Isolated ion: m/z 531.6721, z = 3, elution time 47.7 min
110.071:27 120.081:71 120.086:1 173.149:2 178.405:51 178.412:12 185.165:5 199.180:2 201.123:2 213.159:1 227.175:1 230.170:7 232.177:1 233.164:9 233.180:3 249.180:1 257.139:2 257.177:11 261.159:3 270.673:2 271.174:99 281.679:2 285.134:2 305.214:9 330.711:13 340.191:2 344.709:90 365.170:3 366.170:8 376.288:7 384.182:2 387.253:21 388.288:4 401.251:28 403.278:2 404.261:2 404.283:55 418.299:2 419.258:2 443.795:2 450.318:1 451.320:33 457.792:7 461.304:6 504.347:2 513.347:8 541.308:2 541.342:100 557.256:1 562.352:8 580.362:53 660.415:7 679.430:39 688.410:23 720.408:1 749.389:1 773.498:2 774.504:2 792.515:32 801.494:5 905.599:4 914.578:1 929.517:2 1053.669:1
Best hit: (tmtpro)-VHFILVEK(tmtpro)
Certainty: near certain, 99%
Molecular formula: C64[13C]14H127N13[15N]4O17; Cleavages seen: 7 of 7; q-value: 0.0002; From protein: tRNA:m(4)X modification enzyme TRM13 homolog (TRMT13, Q9NUP7); Taxon: Homo sapiens; Order taken from the database: none
Peak labels:
110.071 27 immonium H
120.081 71 immonium F
120.086 1 none
173.149 2 none
178.405 51 none
178.412 12 none
185.165 5 internal LV-CO
199.180 2 internal IL-CO
201.123 2 none
213.159 1 internal LV
227.175 1 internal IL
230.170 7 none
232.177 1 none
233.164 9 internal FI-CO
233.180 3 none
249.180 1 none
257.139 2 internal HF-CO
257.177 11 none
261.159 3 internal FI
270.673 2 none
271.174 99 b2(2+)
281.679 2 y2-H2O(2+)
285.134 2 internal HF
305.214 9 intact tag
330.711 13 none
340.191 2 none
344.709 90 b3(2+)
365.170 3 none
366.170 8 none
376.288 7 a1
384.182 2 none
387.253 21 none
388.288 4 none
401.251 28 b4(2+)
403.278 2 none
404.261 2 none
404.283 55 b1
418.299 2 none
419.258 2 none
443.795 2 none
450.318 1 none
451.320 33 y1
457.792 7 b5(2+)
461.304 6 none
504.347 2 none
513.347 8 a2
541.308 2 none
541.342 100 b2
557.256 1 none
562.352 8 y2-H2O
580.362 53 y2
660.415 7 a3
679.430 39 y3
688.410 23 b3
720.408 1 none
749.389 1 none
773.498 2 a4
774.504 2 y4-H2O
792.515 32 y4
801.494 5 b4
905.599 4 y5
914.578 1 b5
929.517 2 none
1053.669 1 none

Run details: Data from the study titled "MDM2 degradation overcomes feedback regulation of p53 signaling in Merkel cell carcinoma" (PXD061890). The sample material stems from Homo sapiens. Cleaved with trypsin. MS/MS on Orbitrap Fusion Lumos, fragmentation by HCD.